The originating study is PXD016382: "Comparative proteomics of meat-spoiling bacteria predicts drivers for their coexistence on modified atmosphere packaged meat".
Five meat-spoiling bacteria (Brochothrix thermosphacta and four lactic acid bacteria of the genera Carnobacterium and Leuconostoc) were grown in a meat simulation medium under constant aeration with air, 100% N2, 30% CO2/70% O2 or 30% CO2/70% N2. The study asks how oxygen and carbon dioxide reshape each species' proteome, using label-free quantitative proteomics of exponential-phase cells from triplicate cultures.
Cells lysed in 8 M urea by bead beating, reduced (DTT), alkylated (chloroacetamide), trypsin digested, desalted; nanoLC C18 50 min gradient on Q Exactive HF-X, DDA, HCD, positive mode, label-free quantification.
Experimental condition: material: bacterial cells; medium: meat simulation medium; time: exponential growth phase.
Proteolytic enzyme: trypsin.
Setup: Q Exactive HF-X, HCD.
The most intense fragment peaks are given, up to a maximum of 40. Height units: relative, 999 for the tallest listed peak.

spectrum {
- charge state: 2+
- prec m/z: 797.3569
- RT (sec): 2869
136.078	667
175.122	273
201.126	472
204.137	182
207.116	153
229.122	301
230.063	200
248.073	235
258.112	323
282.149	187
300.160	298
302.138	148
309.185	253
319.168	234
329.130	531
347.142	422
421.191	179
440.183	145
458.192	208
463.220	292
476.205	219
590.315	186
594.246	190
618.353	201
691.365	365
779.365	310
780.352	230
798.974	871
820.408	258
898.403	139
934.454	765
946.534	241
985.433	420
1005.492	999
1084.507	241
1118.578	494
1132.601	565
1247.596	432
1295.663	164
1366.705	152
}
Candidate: C(cam)SVYVSGC(cam)LFNC(cam)K - 99%
Mods: carbamidomethylation on C1, carbamidomethylation on C8 and carbamidomethylation on C12
Formula: C67H104N18O21S3
Monoisotopic mass: 1592.6786 Da
Mass error: +13.0 ppm
Explained intensity: 23%
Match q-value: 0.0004
Protein match: Anaerobic ribonucleoside-triphosphate reductase-activating protein (nrdG, A0A1D2LJR9)
Protein positions: 35-47
Protein's organism: Brochothrix thermosphacta
Observed mass: 1592.699 Da
Residues the ladder does not order: C1-S2, G7-F10, N11-K13
Matched peaks:
421.191,y3
898.403,y7
985.433,y8
1084.507,y9
248.073,b2
347.142,b3
230.063,b2-H2O
329.130,b3-H2O
136.078,imm Y
Probable second peptide in the scan: SSTAELANETC(cam)AAIR, charge 2, m/z 797.39; its peaks: y1 175.122, b5 476.205, y5 590.315, y6 691.365, y7 820.408, y8 934.454, y9 1005.492, y10 1118.578